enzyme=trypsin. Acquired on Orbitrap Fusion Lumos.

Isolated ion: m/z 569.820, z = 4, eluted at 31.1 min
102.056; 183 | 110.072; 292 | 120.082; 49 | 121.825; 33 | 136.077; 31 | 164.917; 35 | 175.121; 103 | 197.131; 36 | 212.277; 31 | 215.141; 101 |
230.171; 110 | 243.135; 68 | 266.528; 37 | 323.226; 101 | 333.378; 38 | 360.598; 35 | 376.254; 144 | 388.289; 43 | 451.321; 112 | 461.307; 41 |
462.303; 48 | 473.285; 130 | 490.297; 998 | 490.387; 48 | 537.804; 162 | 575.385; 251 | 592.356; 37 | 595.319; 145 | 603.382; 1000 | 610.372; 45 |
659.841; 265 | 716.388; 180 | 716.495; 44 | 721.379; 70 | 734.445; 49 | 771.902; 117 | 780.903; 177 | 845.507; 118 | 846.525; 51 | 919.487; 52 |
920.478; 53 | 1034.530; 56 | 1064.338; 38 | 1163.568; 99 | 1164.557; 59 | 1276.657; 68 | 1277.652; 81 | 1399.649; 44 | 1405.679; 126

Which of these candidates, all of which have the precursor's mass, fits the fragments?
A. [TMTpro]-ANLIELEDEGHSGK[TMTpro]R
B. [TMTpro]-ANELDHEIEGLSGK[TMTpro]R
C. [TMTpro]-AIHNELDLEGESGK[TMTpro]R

Option A: [TMTpro]-ANLIELEDEGHSGK[TMTpro]R.

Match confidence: near certain
Fragment assignments: 603.382: b3, 490.297: b2, 110.072: imm(H), 659.841: y9^2, 575.385: a3, 102.056: imm(E), 716.388: y10^2, 780.903: y11^2, 537.804: y7^2, 595.319: y8^2, 376.254: b1, 473.285: y6^2, 845.507: b5, 771.902: y11-H2O^2, 175.121: y1, 215.141: int IE-CO, 243.135: int IE, 734.445: y4-NH3, 462.303: a2